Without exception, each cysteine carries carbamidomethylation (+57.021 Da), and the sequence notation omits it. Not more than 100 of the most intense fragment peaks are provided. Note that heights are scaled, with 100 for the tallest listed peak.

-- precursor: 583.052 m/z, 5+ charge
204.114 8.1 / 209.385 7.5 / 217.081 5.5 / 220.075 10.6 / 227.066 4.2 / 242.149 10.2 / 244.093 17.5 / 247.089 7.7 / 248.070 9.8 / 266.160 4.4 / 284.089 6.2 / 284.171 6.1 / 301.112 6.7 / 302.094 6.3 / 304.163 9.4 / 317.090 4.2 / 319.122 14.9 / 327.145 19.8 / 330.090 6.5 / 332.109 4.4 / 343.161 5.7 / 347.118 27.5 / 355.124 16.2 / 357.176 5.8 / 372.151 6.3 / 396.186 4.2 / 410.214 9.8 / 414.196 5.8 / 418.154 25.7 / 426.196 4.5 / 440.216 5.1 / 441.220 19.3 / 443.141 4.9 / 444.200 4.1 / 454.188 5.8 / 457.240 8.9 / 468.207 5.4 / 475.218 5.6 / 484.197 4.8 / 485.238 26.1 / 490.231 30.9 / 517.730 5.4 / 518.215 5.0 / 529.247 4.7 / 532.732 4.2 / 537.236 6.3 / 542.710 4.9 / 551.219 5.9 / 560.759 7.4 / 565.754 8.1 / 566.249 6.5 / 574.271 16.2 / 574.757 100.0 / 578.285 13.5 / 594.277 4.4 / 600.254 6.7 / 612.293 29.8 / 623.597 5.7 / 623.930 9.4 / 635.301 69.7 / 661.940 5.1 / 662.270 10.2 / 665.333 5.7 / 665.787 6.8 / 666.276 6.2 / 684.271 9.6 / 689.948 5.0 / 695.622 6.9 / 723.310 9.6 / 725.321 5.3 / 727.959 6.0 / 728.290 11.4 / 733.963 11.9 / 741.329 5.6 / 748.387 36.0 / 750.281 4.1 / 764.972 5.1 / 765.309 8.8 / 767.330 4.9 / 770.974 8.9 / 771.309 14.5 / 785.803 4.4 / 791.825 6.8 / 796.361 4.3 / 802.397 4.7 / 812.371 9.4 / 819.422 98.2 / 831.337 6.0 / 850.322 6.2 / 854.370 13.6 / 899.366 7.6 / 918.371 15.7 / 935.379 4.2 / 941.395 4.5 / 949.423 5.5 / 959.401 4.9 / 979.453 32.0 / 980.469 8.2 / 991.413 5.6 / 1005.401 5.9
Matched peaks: 284.171 = y2 | 444.200 = y3 | 612.293 = y5 | 741.329 = y6 | 812.371 = y7 | 949.423 = y8 | 475.218 = y8^2 | 532.732 = y9^2 | 665.787 = y11^2 | 723.310 = y12^2 | 791.825 = y13^2 | 899.366 = y15^2 | 623.597 = y16^3 | 661.940 = y17^3 | 695.622 = y18^3 | 733.963 = y19^3 | 242.149 = b2 | 414.196 = b4 | 485.238 = b5 | 767.330 = b21^3 | 266.160 = y2-H2O | 396.186 = b4-H2O | 468.207 = b5-NH3 | 725.321 = b14-NH3^2 | 457.240 = a5 | 623.930 = y16^3 iso1 | 662.270 = y17^3 iso1
Ranking: {"LQGDAVQDTDASQHDHEDHAEPACHK": "secure, 99%"}
PTMs: only the fixed ones | Elemental formula: C117H175N39O47S | Calculated monoisotopic mass: 2910.2223 Da | Share of listed intensity explained: 20% | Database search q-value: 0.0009 | Precursor neutral mass: 2910.224 Da | Cleavage: one end was not made by the enzyme | Order not fixed by the main ion series: L1-Q2, G3-D4, V6-Q7, S12-Q13, H16-E17, P22-A23, H25-K26

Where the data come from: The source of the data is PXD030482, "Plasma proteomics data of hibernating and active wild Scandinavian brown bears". Taxonomy: Ursus arctos arctos. Enzymatic digestion was performed using trypsin. These are HCD spectra acquired on Q Exactive HF.